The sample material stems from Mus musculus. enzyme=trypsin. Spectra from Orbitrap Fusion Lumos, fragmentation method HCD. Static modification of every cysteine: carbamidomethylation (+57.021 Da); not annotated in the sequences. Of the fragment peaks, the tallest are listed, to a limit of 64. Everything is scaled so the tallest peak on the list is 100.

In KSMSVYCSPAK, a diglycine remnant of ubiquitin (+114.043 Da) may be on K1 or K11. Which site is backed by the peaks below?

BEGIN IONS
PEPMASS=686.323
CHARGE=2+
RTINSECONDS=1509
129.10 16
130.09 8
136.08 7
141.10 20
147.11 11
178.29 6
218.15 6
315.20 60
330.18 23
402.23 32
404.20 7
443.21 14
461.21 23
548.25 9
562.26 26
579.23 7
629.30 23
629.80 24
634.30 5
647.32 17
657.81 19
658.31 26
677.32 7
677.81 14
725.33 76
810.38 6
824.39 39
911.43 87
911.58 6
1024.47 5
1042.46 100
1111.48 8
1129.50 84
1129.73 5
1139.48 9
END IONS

Localized to K1: K(gg)SMSVYCSPAK. K1 fits y8 at 911.43, y9 at 1042.46 and y10 at 1129.50; the alternative, K11, fails to.

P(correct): 0.99
Labelled peaks: [(147.11, "y1"), (218.15, "y2"), (315.20, "y3"), (402.23, "y4"), (562.26, "y5"), (725.33, "y6"), (824.39, "y7"), (911.43, "y8"), (1042.46, "y9"), (1129.50, "y10"), (330.18, "b2"), (461.21, "b3"), (548.25, "b4"), (647.32, "b5"), (810.38, "b6"), (129.10, "y1-18"), (130.09, "y1-17"), (1111.48, "y10-18"), (443.21, "b3-18"), (629.30, "b5-18"), (677.32, "precursor-18^2"), (677.81, "precursor-17^2"), (136.08, "imm. Y")]